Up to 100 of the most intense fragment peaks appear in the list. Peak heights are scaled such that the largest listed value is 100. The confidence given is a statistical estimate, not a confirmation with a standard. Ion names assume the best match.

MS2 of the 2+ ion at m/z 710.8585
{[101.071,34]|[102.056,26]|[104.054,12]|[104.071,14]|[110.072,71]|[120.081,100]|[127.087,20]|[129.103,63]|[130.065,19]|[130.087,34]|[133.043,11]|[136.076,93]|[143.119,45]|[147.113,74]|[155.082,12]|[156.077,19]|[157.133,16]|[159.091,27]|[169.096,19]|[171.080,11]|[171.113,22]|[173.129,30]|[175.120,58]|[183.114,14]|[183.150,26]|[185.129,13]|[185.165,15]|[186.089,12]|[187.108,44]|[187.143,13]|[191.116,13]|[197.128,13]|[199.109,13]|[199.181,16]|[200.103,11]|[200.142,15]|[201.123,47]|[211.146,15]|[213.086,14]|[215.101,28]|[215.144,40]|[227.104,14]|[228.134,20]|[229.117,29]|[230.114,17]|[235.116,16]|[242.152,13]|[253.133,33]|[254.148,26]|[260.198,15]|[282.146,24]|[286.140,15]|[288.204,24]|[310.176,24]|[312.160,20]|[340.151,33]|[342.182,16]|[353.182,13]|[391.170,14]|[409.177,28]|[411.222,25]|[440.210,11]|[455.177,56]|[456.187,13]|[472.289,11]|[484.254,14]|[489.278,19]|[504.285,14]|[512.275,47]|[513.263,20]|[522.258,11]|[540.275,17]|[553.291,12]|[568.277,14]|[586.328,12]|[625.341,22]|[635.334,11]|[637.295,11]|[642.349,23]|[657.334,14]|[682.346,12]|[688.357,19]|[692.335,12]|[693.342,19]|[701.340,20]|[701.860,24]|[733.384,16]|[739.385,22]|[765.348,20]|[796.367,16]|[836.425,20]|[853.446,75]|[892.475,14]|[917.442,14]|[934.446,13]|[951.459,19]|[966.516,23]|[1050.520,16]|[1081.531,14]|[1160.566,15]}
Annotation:
147.11  y1
310.18  y2
411.22  y3
512.28  y4
739.39  y6
853.45  y7
966.52  y8
340.15  b3
455.18  b4
129.10  y1-H2O
130.09  y1-NH3
836.43  y7-NH3
312.16  a3
701.86  prec-H2O++
101.07  Imm-Q
136.08  Imm-Y
Peptide: (pyro)-QDLDINNITTYK
Match probability: 99%
Molecular formula: C62H97N15O23 | Error: +10.0 ppm | Bonds covered: 8 of 11 | Protein's organism: Homo sapiens | Neutral mass: 1419.702 Da | Residues whose order the peaks leave open: Q1-L3, N7-I8

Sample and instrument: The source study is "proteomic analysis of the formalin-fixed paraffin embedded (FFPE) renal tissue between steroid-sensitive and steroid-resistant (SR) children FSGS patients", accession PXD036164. Sample: Homo sapiens. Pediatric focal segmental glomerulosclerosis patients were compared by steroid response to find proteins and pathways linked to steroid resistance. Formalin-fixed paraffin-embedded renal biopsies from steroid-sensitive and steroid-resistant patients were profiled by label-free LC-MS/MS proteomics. Sample conditions: material: kidney biopsy, formalin-fixed paraffin-embedded; clinical group: focal segmental glomerulosclerosis (children). Protease for the digest: trypsin. Fragmentation by HCD; spectra measured on Q Exactive HF.